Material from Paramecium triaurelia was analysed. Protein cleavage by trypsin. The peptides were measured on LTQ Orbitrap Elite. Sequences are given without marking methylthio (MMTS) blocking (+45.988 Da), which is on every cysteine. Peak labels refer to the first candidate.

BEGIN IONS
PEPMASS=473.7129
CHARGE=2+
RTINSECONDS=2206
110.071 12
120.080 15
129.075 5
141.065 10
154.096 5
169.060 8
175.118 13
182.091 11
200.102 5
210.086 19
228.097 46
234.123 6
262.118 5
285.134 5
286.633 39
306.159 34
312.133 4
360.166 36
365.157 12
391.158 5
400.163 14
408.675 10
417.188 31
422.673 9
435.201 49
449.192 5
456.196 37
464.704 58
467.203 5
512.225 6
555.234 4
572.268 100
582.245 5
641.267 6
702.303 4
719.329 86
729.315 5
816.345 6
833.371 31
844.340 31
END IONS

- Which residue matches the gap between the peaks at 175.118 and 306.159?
  The distance between the peaks is 131.041, which fits the residue mass of methionine (M), 131.040.

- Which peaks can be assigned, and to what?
  imm(H) = 110.071; imm(F) = 120.080; y1 = 175.118; a2 = 200.102; b2-H2O = 210.086; b2 = 228.097; int. NF-CO = 234.123; int. NF = 262.118; int. FH = 285.134; y4++ = 286.633; y2 = 306.159; b5-H2O++ = 312.133; y5++ = 360.166; y6-NH3++ = 408.675; y6++ = 417.188; y3 = 435.201; parent-H2O++ = 464.704; b4 = 512.225; y4-NH3 = 555.234; b5 = 641.267; y5-NH3 = 702.303; y5 = 719.329; y6-NH3 = 816.345; y6 = 833.371

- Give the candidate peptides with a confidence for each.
  (+42.01)-ANFHEMR
Chance of being right: 0.85
Next best: -

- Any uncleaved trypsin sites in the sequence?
  No missed cleavages.

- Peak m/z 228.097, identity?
  Peak at m/z 228.097, assigned b2: the first 2 residues (AN), charge 1+.

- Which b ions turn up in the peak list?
  b2, b4 and b5.

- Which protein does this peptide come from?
  Uncharacterized protein (POCTA_138.1.T0710179, A0A8S1VPL6, Paramecium octaurelia), residues 9 to 15; number of other genes with the same peptide: 3.